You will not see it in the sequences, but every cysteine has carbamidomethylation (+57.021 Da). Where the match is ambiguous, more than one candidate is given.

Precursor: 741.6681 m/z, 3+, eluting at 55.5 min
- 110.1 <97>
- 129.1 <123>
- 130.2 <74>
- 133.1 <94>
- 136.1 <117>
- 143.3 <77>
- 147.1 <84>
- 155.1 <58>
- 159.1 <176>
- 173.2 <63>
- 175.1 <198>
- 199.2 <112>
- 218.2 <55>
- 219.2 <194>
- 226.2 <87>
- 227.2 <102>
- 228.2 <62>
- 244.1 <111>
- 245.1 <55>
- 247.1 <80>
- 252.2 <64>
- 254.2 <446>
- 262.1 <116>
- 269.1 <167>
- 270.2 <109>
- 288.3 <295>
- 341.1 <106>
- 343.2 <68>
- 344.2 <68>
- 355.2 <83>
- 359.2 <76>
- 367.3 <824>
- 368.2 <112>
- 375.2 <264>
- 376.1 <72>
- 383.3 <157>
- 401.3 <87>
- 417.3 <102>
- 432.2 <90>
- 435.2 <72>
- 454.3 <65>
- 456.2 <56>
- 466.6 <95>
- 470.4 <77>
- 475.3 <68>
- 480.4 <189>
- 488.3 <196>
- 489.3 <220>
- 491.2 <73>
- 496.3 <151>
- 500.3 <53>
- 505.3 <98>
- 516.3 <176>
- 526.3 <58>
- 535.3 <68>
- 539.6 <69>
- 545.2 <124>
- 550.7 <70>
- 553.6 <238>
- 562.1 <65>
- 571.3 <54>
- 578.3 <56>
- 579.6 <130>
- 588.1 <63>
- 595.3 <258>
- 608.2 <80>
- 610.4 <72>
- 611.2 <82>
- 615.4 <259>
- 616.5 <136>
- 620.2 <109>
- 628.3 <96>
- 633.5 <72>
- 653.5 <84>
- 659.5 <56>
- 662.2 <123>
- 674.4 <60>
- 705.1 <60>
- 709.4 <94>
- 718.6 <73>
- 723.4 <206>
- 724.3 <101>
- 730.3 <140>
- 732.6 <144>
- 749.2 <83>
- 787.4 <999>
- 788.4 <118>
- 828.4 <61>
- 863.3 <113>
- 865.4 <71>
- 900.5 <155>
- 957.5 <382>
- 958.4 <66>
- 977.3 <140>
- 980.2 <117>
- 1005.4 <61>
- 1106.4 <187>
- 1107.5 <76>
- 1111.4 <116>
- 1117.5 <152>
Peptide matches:
- MHVHDENNECGIGDVVEIR (prob. 99%)
Modifications: only the fixed ones
Elemental formula: C90H143N29O33S2
Theoretical neutral mass: 2221.9845 Da
Mass error: -0.9 ppm
Intensity explained: 38%
Cleavages seen: 16 of 18
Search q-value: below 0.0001
Neutral mass: 2221.982 Da
Order not shown by the fragments: M1-H2, V3-H4
Peaks accounted for:
- y1, 175.1
- y2, 288.3
- y3, 417.3
- y4, 516.3
- y5, 615.4
- y6, 730.3
- y7, 787.4
- y8, 900.5
- y9, 957.5
- y10, 1117.5
- b2, 269.1
- b4, 505.3
- b5, 620.2
- b6, 749.2
- b6 2+, 375.2
- b7, 863.3
- b7 2+, 432.2
- b8, 977.3
- b8 2+, 489.3
- b9, 1106.4
- b11 2+, 662.2
- imm. H, 110.1
- y5 13C, 616.5
- y7 13C, 788.4
- y9 13C, 958.4
- b9 13C, 1107.5

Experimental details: The sample was taken from Salmonella phage SPN3US. The sample: material: cells; medium: M9CA medium with glucose. Enzymatic digestion was performed using trypsin. The experiment used Orbitrap Fusion Lumos as its mass spectrometer. Fragments were measured at unit resolution, so match them within 0.5 m/z.